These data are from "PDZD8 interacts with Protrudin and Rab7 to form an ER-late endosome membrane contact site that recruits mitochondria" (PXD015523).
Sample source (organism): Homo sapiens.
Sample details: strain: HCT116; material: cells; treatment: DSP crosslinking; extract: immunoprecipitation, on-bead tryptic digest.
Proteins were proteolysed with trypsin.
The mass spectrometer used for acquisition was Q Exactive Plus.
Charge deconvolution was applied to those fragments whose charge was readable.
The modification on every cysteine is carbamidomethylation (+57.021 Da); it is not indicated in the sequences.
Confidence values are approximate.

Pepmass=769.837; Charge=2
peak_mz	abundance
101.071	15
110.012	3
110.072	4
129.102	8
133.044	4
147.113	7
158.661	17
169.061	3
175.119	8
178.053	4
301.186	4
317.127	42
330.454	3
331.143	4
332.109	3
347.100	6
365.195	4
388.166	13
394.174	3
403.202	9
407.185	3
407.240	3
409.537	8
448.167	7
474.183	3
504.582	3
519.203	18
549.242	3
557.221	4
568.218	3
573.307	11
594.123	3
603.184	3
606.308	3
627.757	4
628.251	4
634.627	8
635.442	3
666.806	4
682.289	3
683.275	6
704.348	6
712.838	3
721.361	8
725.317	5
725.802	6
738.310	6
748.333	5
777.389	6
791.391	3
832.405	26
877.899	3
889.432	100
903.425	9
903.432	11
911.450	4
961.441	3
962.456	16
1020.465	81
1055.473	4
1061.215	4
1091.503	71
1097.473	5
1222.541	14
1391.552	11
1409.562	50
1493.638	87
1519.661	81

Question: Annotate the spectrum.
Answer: 175.12 is y1 +R; 403.20 is y3 +NN; 573.31 is y5 +GI; 704.35 is y6 +M; 832.41 is y8 +GA; 889.43 is y9 +G; 1020.47 is y10 +M; 1091.50 is y11 +A; 1222.54 is y12 +M; 317.13 is b3 +MGQ; 448.17 is b4 +M; 519.20 is b5 +A; 331.14 is int. QMA; 388.17 is int. GQMA; 101.07 is imm Q

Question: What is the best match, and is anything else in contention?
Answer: MGQMAMGGAMGINNR
Assignment confidence: 99%

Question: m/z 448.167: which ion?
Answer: m/z 448.167 is identified as b4, representing the first 4 residues (MGQM), charge 1+.

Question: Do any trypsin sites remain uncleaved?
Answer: No.

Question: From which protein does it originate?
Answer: Non-POU domain-containing octamer-binding protein (NONO, Q15233), residues 384 to 398.

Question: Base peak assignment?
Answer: At m/z 889.432: y9, corresponding to the last 9 residues (GGAMGINNR), charge 1+.